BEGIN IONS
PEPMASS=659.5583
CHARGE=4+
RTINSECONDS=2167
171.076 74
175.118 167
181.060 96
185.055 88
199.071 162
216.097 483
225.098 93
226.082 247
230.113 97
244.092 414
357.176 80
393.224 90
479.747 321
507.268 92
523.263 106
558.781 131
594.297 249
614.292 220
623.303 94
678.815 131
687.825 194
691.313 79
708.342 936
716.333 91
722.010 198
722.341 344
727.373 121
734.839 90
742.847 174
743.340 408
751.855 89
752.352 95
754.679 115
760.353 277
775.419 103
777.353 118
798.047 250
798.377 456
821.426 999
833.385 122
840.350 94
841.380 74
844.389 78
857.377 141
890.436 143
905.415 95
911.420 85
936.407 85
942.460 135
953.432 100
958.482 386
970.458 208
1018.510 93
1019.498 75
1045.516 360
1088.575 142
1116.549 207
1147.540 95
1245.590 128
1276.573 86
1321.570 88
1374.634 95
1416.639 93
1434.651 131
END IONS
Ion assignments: y1 at 175.118; a2 at 216.097; int. SH at 225.098; b2-H2O at 226.082; b2 at 244.092; b3 at 357.176; y3 at 393.224; y8++ at 479.747; y4 at 507.268; y9++ at 523.263; y10++ at 558.781; y5 at 594.297; y11-H2O++ at 614.292; y11++ at 623.303; y12-H2O++ at 678.815; y12++ at 687.825; y6-NH3 at 691.313; y6 at 708.342; y18+++ at 722.010; y18+++ isotope at 722.341; y13-H2O++ at 742.847; b6 at 743.340; y13++ at 751.855; y13++ isotope at 752.352; y19+++ at 760.353; y20+++ at 798.047; y20+++ isotope at 798.377; y7 at 821.426; y14++ at 833.385; b7-NH3 at 840.350; b7 at 857.377; a8 at 942.460; b8-NH3 at 953.432; y8 at 958.482; b8 at 970.458; y9 at 1045.516; y10 at 1116.549; y11 at 1245.590; y12 at 1374.634
Plausible peptides: {"NEIDDRNLYQEEASHLNSNFAR": "99%"}
Mods: none; Chemical formula: C110H167N35O41; Cleavages seen: 18 of 21; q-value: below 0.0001; Protein match: ATP-dependent helicase NAM7 (NAM7, P30771); Observed mass: 2634.204 Da; Residues the ladder does not order: N1-E2, D5-R6, F20-A21

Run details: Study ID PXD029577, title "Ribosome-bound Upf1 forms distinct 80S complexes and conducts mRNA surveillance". Sampled organism(s): Saccharomyces cerevisiae. The digest was prepared with trypsin.